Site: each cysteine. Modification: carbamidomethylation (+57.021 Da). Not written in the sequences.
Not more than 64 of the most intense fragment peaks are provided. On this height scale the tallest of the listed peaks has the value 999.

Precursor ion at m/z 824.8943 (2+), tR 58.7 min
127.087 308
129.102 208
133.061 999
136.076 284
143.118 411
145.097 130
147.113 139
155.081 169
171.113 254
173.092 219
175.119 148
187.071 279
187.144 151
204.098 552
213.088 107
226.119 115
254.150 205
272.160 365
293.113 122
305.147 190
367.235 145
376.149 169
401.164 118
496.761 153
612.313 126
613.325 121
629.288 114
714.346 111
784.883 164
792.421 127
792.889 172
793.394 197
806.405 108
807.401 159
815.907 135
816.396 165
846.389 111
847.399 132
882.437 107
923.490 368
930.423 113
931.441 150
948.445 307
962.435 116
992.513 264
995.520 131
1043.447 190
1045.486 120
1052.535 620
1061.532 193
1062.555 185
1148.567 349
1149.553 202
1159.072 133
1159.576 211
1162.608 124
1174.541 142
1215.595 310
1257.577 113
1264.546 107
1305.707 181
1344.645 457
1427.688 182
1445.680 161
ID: GITINTSHVEYETAN 99%
PTMs: none
Elemental formula: C70H109N19O27
Calculated monoisotopic mass: 1647.7740 Da
Error: +0.0 ppm
Bonds covered: 10 of 14
Specificity: one end was not made by the enzyme
Residues whose order the peaks leave open: G1-I2, N5-S7, H8-V9
Annotation:
y1	133.061
Imm-Y	136.076
a2	143.118
int TA-CO	145.097
int TA-H2O	155.081
b2	171.113
int TA	173.092
y2-NH3	187.071
y2	204.098
b3-H2O	254.150
b3	272.160
int EY	293.113
y3	305.147
b4-H2O	367.235
b13-H2O++	714.346
b8-H2O	806.405
b8-NH3	807.401
b9	923.490
y8	962.435
b10	1052.535
b11	1215.595
y11	1264.546
b12	1344.645
b13-H2O	1427.688
b13	1445.680

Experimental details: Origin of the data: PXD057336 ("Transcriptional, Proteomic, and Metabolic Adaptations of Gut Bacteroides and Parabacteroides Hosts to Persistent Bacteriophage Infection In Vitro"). Pellets and lyophilized supernatants were lysed in SDS/TEAB, reduced with DTT, alkylated with IAA and trypsin-digested on S-Trap columns. 1D nanoLC-MS/MS ran on a 75 cm C18 column with a 140 min gradient on an Orbitrap Exploris 480, top-15 DDA. Digested with trypsin. Peptides were fragmented with HCD and the spectra were recorded on Orbitrap Exploris 480.